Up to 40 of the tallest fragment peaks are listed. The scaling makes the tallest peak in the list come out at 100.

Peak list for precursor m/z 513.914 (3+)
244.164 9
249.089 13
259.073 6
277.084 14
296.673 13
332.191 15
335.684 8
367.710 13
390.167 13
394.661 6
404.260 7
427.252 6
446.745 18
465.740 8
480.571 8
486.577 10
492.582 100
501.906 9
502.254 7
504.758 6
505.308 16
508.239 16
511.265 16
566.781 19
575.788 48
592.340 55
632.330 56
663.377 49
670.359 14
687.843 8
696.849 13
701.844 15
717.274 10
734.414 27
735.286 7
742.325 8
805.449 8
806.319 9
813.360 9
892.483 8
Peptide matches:
#1 M[Oxidation]ELEESAAASTTRK - 99%
Mods: oxidation on M1
Elemental formula: C61H106N18O26S
Matched intensity: 85%
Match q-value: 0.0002
Source protein: RRM domain-containing protein (AAT19DRAFT_16180, A0A2T0A5Y7)
Protein positions: 54-67
Precursor neutral mass: 1538.720 Da
Identified fragments: 249.089 a2, 259.073 b2-H2O, 277.084 b2, 296.673 y5 2+, 332.191 y6 2+, 367.710 y7 2+, 390.167 b3, 404.260 y3, 446.745 y9 2+, 492.582 precursor-CH4SO 3+, 505.308 y4, 508.239 precursor-NH3 3+, 511.265 y10 2+, 566.781 y11-H2O 2+, 575.788 y11 2+, 592.340 y5, 632.330 y12 2+, 663.377 y6, 687.843 y13-H2O 2+, 696.849 y13 2+, 717.274 b6-H2O, 734.414 y7, 735.286 b6, 742.325 b7-CH4SO, 805.449 y8, 806.319 b7, 813.360 b8-CH4SO, 892.483 y9

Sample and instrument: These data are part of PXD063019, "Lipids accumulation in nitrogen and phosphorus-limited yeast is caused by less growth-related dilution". Organisms in this study: Yarrowia lipolytica and Rhodotorula toruloides. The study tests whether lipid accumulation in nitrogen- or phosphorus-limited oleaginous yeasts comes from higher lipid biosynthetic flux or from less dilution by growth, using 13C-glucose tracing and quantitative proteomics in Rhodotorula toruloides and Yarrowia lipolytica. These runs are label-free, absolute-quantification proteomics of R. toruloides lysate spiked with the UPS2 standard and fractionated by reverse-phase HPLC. Protein cleavage by trypsin. Fragmented using HCD.